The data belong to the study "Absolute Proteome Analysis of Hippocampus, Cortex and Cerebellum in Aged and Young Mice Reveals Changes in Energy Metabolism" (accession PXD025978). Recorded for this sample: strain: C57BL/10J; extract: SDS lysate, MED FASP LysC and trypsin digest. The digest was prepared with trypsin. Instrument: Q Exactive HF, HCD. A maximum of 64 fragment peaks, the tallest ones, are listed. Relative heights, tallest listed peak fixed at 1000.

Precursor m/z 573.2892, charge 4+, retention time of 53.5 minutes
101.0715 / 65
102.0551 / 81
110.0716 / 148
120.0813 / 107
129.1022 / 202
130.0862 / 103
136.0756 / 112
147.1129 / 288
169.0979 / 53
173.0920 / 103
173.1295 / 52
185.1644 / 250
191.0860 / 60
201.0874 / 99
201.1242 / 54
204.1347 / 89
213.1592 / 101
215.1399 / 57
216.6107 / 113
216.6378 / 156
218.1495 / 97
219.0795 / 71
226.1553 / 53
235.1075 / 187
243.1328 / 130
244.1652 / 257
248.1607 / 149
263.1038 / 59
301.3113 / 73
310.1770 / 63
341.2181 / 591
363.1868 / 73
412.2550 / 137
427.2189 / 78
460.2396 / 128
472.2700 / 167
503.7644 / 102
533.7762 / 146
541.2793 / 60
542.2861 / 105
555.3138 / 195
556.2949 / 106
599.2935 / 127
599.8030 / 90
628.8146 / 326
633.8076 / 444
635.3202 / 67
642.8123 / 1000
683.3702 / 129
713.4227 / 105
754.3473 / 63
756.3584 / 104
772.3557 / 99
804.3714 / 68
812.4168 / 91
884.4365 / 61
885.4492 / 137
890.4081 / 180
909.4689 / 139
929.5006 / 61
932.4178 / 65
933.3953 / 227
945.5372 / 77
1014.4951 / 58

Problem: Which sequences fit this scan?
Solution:
1) RIMAPPERDMSPPEGDVAPPK, probability 0.99

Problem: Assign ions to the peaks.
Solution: 102.0551 imm E | 129.1022 y1-H2O | 130.0862 y1-NH3 | 147.1129 y1 | 169.0979 internal AP | 191.0860 internal MS-CO | 219.0795 internal MS | 226.1553 y2-H2O | 244.1652 y2 | 341.2181 y3 | 412.2550 y4 | 472.2700 b4 | 503.7644 y10 2+ | 533.7762 b9 2+ | 599.2935 b10 2+ | 633.8076 b11-H2O 2+ | 642.8123 b11 2+ | 683.3702 y7 | 812.4168 y8 | 890.4081 b16 2+ | 909.4689 y9

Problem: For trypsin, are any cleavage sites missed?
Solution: 2, after R1 and R8.

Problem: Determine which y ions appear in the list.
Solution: y1, y2, y3, y4, y7, y8, y9 and y10.

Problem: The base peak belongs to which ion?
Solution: The ion observed at m/z 642.8123 is b11 2+. It represents the first 11 residues (RIMAPPERDMS), charge 2+.

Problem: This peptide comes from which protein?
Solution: Capping protein inhibiting regulator of actin like (Cracdl, E9Q3M9), residues 497 to 517.